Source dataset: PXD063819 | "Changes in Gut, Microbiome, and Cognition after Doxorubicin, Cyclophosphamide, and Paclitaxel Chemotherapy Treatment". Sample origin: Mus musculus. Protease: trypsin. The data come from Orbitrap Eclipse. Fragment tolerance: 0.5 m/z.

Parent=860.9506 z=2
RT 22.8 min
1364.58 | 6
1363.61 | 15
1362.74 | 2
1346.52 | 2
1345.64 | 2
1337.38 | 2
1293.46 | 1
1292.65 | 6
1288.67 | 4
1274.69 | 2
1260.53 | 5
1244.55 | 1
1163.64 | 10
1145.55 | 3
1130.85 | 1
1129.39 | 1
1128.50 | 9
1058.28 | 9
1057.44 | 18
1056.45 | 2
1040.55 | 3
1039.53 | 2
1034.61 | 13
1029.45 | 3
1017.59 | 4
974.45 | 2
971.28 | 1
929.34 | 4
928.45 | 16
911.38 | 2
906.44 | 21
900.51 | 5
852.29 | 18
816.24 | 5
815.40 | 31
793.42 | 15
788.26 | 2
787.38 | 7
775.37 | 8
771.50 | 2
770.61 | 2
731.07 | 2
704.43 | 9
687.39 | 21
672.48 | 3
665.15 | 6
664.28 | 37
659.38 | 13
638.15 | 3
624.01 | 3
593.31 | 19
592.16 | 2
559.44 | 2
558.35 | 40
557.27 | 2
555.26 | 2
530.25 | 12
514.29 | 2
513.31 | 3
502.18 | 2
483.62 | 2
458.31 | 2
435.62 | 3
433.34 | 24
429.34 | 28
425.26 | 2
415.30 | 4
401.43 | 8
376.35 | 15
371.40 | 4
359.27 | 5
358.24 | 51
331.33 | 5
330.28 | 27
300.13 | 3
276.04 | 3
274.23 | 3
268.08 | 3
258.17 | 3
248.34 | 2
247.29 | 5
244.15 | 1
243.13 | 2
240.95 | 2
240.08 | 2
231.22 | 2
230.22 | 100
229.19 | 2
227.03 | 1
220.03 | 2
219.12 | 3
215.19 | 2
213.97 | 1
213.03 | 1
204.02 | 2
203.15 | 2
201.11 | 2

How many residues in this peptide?
Residues: 11.

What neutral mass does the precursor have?
The value is 1719.887 Da, the product of (m/z − 1.00728) and 2.

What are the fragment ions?
376.35: y1 +K(+229.16), 433.34: y2 +G, 593.31: y3 +C(+57.02), 664.28: y4 +A, 793.42: y5 +E, 906.44: y6 +L, 1034.61: y7 +Q, 1163.64: y8 +E, 1292.65: y9 +E, 1363.61: y10 +A, 358.24: b1 +(+229.16)-Q, 429.34: b2 +A, 558.35: b3 +E, 687.39: b4 +E, 815.40: b5 +Q, 928.45: b6 +L, 1057.44: b7 +E, 1128.50: b8 +A, 1288.67: b9 +C(+57.02), 415.30: y2-H2O, 775.37: y5-H2O, 1017.59: y7-NH3, 1145.55: y8-H2O, 911.38: b6-NH3, 1040.55: b7-NH3, 330.28: a1, 401.43: a2, 530.25: a3, 659.38: a4, 787.38: a5, 900.51: a6, 852.29: prec-H2O^2, 559.44: b3+i, 665.15: y4+i, 816.24: b5+i, 929.34: b6+i, 1058.28: b7+i, 1129.39: b8+i, 1293.46: y9+i, 1364.58: y10+i

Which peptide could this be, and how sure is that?
#1 (+229.16)-QAEEQLEAC(+57.02)GK(+229.16), probability 99%

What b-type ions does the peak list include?
b1, b2, b3, b4, b5, b6, b7, b8 and b9.

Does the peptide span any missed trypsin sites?
No missed cleavages.

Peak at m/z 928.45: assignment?
m/z 928.45: b6, the first 6 residues (QAEEQL), charge 1+.

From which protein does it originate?
Plasmalemma vesicle associated protein (Plvap, G3X924), residues 191 to 201.